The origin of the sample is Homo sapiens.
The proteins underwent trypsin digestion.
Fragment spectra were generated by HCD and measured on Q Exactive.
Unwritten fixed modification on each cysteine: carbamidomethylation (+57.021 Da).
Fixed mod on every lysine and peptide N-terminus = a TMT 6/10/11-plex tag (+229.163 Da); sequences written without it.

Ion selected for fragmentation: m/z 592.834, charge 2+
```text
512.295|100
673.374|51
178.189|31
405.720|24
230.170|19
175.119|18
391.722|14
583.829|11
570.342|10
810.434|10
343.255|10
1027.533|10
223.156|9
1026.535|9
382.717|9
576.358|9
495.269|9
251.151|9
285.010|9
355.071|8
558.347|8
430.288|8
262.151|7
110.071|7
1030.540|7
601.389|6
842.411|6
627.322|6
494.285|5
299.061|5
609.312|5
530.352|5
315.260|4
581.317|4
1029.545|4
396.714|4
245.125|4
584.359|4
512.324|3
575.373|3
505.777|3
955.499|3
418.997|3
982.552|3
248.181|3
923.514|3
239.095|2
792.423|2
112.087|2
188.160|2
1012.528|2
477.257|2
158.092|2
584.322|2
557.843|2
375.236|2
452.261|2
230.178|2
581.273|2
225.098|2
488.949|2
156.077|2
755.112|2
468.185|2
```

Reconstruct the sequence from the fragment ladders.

Precursor m/z 592.834, charge 2+, neutral mass 1183.653 Da.

From the C-terminus, the y series, with water plus one proton (19.018) as its origin:
y1 175.119: +156.101 = R
y2 262.151: +87.032 = S
y3 375.236: +113.085 = L/I
y4 512.295: +137.059 = H
y5 627.322: +115.027 = a mass that would fit D
y7 842.411: +215.089 = a mass that would fit N + T, or Q + S
The whole peptide (MH+) lies 342.25 above the last y ion, matching L/I with the terminal +229.16

b series from the N-terminal end, starting value H+ (1.007):
b1 343.255: +342.248 = L/I with the terminal +229.16
b2 430.288: +87.033 = S
b3 558.347: +128.059 = Q
b4 673.374: +115.027 = a mass that would fit D
b5 810.434: +137.060 = H
b6 923.514: +113.080 = L/I
Final b -> MH+ less water: 243.14 = a mass that would fit R + S

That gives LSQ<115.027>HLSR; these steps do not settle the rest. Each L may be isoleucine.

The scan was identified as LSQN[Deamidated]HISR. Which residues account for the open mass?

115.027 = N[Deamidated] (calculated 115.027)
Peptide mass: 1183.651 Da (calculated).

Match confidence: 0.99
Matched peaks:
512.30  y4
673.37  b4
405.72  b5++
230.17  tag ion
175.12  y1
583.83  p-H2O++
810.43  b5
343.26  b1
223.16  int(HI-CO)
495.27  y4-NH3
251.15  int(HI)
558.35  b3
430.29  b2
262.15  y2
110.07  imm. H
842.41  y7
627.32  y5
494.29  y4-H2O
609.31  y5-H2O
530.35  a3
315.26  a1
396.71  b5-H2O++
245.13  y2-NH3
505.78  b7++
923.51  b6
792.42  b5-H2O
112.09  imm. R-NH3
158.09  y1-NH3
584.32  p-NH3++
375.24  y3
468.19  int(SQN[Deamidated]H)